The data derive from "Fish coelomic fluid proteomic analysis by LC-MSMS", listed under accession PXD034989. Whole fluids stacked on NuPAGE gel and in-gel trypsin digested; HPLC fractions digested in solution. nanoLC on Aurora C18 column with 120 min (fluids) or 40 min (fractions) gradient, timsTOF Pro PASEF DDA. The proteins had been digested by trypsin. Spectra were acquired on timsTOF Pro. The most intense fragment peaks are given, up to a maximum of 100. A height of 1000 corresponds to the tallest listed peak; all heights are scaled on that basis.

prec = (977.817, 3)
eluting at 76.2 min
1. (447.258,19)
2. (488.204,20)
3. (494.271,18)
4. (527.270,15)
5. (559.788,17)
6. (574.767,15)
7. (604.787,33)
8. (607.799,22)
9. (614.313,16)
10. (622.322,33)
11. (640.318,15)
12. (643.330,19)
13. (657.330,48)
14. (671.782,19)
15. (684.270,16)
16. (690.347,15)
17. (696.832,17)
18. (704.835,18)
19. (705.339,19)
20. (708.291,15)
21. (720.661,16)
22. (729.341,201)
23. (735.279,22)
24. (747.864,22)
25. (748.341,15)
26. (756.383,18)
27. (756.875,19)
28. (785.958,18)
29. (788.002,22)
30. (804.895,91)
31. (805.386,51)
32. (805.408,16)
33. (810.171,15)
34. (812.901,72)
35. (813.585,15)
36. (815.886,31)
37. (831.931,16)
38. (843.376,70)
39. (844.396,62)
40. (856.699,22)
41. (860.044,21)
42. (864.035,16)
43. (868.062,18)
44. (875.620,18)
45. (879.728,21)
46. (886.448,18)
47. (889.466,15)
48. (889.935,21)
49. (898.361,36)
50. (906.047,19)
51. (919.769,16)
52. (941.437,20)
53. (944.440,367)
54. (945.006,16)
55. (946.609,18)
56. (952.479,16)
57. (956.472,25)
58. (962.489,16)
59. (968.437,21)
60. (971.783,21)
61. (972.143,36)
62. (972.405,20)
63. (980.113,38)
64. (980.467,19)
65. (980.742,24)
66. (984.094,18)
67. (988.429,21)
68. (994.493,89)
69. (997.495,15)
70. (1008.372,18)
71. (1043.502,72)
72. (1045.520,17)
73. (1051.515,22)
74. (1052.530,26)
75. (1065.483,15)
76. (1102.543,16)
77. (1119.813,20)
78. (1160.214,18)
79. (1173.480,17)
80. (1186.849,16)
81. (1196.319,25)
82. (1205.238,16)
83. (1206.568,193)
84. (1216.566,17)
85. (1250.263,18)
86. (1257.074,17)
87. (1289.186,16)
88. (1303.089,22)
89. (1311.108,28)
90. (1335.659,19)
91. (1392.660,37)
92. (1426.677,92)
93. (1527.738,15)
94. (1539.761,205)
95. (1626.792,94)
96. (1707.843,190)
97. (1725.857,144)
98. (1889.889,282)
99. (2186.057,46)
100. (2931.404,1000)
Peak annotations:
2931.404  precursor
944.440  y9
1539.761  b13
729.341  y7
1206.568  y11
1707.843  b15-H2O
1725.857  b15
1626.792  b14
1426.677  b12
804.895  b14-H2O²⁺
994.493  b17²⁺
1043.502  y10
843.376  y8
805.386  b14-NH3²⁺
2186.057  b19-NH3
1392.660  y13
972.143  precursor-NH3³⁺
622.322  b5
956.472  precursor-CH4SO³⁺
1051.515  b9
705.339  b12-NH3²⁺
704.835  b12-H2O²⁺
696.832  y13²⁺
1257.074  b22-NH3²⁺
Candidates, best first:
1. TPLYFKPGM(ox)PYDISVYVTNPDDSPAK - fairly high, 90%
Chemical formula: C135H199N29O42S
Theoretical neutral mass: 2930.4048 Da
Matched intensity: 63%
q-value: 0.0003